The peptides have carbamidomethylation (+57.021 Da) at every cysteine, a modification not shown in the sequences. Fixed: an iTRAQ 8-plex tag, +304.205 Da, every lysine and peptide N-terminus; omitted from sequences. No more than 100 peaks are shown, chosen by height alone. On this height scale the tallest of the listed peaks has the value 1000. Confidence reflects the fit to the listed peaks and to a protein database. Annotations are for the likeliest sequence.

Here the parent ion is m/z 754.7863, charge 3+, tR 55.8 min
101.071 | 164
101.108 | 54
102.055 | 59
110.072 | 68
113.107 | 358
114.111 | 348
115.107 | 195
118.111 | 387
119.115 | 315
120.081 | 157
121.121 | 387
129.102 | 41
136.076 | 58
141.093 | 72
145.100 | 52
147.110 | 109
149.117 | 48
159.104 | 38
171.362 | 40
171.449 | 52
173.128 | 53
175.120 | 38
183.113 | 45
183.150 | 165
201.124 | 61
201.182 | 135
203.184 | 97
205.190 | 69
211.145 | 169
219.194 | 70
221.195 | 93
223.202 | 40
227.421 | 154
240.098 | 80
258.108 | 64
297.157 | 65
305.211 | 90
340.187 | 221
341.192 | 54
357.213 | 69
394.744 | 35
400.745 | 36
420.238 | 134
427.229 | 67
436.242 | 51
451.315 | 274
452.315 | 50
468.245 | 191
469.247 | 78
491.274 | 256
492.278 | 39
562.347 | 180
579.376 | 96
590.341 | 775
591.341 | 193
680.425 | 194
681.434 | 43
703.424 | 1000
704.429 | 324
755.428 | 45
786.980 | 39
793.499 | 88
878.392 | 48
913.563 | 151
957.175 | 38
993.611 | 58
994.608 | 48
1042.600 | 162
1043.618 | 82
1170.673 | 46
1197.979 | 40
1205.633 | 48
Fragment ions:
* 451.32 = y1 +K
* 579.38 = y2 +Q
* 680.43 = y3 +T
* 793.50 = y4 +L
* 993.61 = y6 +SL
* 420.24 = b1 +D
* 491.27 = b2 +A
* 590.34 = b3 +V
* 703.42 = b4 +I
* 913.56 = b6 +PL
* 1042.60 = b7 +E
* 1170.67 = b8 +Q
* 562.35 = a3
* 173.13 = internal SL-CO
* 183.11 = internal SL-H2O
* 183.15 = internal IP-CO
* 201.12 = internal SL
* 211.15 = internal IP
* 240.10 = internal EQ-H2O
* 258.11 = internal EQ
* 340.19 = internal PLE
* 468.25 = internal PLEQ
* 101.07 = imm Q
* 102.06 = imm E
* 305.21 = cleaved tag
* 113.11 = tag reporter
* 114.11 = tag reporter
* 115.11 = tag reporter
* 118.11 = tag reporter
* 119.12 = tag reporter
* 121.12 = tag reporter
* 341.19 = internal PLE iso1
* 452.32 = y1 iso1
* 469.25 = internal PLEQ iso1
* 492.28 = b2 iso1
* 591.34 = b3 iso1
* 681.43 = y3 iso1
* 704.43 = b4 iso1
* 994.61 = y6 iso1
Call: DAVIPLEQVSLLTQK (confidence 0.99)
Mods: only the fixed ones; Calculated monoisotopic mass: 2261.3456 Da; Share of listed intensity explained: 78%; Observed mass: 2261.337 Da; Residues the ladder does not order: P5-L6, S10-L11

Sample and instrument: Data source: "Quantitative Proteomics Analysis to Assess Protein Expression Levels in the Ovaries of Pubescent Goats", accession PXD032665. The analysed material came from Capra hircus. Conditions of this sample: strain: Anhui white goat; material: ovary; itraq mix: prepubertal and pubertal ovaries. The sample was digested using trypsin. Measured on Q Exactive HF.